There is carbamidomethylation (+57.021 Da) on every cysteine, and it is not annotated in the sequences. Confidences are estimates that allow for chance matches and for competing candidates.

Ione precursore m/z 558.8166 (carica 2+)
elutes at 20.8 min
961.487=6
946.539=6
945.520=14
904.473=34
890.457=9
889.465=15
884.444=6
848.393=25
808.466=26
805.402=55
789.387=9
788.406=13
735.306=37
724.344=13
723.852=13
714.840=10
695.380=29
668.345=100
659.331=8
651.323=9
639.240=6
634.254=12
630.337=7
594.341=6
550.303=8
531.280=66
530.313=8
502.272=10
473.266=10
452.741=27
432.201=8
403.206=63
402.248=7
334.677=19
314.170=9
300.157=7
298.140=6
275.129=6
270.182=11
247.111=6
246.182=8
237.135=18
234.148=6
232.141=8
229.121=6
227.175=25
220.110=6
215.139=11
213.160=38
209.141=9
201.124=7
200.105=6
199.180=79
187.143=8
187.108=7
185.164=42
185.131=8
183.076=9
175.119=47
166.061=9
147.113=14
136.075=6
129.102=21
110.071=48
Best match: LVVHHENIR, high
Elemental formula: C49H81N17O13
Theoretical neutral mass: 1115.6200 Da
Share of listed intensity explained: 45%
Bonds covered: 6 of 8
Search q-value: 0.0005
Source protein: Medium-chain acyl-CoA ligase ACSF2, mitochondrial (ACSF2, Q17QJ1)
Protein's organism: Bos taurus
Measured neutral mass: 1115.619 Da
Peptide ends: one end was not made by the enzyme
Order not shown by the fragments: H5-E6, N7-I8
Interpreted peaks:
mz,ion
175.119,y1
402.248,y3
668.345,y5
334.677,y5^2+
805.402,y6
403.206,y6^2+
904.473,y7
452.741,y7^2+
502.272,y8^2+
213.160,b2
651.323,y5-NH3
185.164,a2
550.303,prec-NH3^2+
209.141,int. VH-CO
237.135,int. VH
110.071,immonium H

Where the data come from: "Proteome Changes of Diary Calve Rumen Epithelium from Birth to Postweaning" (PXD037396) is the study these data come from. Species sampled: Bos taurus. Conditions of this sample: strain: Holstein; material: rumen epithelium. Proteins were subjected to digestion with trypsin. The instrument in this experiment was Q Exactive HF; ions were fragmented by HCD.